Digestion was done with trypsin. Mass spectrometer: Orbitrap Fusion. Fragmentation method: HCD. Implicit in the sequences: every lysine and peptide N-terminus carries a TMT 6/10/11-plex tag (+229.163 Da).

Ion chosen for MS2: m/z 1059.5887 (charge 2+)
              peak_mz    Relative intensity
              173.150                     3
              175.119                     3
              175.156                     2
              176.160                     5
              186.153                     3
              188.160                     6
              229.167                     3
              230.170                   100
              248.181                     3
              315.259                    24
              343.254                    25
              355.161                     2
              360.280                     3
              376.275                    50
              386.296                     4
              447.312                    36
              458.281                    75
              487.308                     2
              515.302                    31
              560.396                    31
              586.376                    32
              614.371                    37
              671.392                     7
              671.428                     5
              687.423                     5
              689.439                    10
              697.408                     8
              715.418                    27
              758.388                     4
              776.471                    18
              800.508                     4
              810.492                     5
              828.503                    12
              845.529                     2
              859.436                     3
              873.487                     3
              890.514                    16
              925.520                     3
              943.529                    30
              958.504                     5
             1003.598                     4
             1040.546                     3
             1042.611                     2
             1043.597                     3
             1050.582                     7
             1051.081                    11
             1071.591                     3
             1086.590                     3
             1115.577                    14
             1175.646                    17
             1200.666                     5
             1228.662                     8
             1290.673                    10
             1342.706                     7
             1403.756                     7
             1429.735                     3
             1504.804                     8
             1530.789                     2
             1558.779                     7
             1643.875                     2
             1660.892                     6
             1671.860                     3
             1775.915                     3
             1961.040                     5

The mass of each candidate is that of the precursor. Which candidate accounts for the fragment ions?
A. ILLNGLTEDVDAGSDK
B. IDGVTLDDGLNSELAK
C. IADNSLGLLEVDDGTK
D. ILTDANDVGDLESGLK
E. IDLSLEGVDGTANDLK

Answer: B
Matched b and y ion counts: 3 for A, 26 for B, 3 for C, 4 for D and 7 for E.

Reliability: confident, 99%
Fragment assignments: 230.17 = intact tag | 315.26 = a1 | 343.25 = b1 | 376.28 = y1 | 447.31 = y2 | 458.28 = b2 | 487.31 = a3 | 515.30 = b3 | 560.40 = y3 | 586.38 = a4 | 614.37 = b4 | 671.43 = y4-H2O | 687.42 = a5 | 689.44 = y4 | 697.41 = b5-H2O | 715.42 = b5 | 776.47 = y5 | 800.51 = a6 | 810.49 = b6-H2O | 828.50 = b6 | 873.49 = y6-NH3 | 890.51 = y6 | 925.52 = b7-H2O | 943.53 = b7 | 1003.60 = y7 | 1040.55 = b8-H2O | 1042.61 = y8-H2O | 1043.60 = y8-NH3 | 1050.58 = prec-H2O^2 | 1051.08 = prec-NH3^2 | 1115.58 = b9 | 1175.65 = y9 | 1200.67 = a10 | 1228.66 = b10 | 1290.67 = y10 | 1342.71 = b11 | 1403.76 = y11 | 1429.74 = b12 | 1504.80 = y12 | 1530.79 = a13 | 1558.78 = b13 | 1643.88 = y14-NH3 | 1660.89 = y14 | 1671.86 = b14 | 1775.92 = y15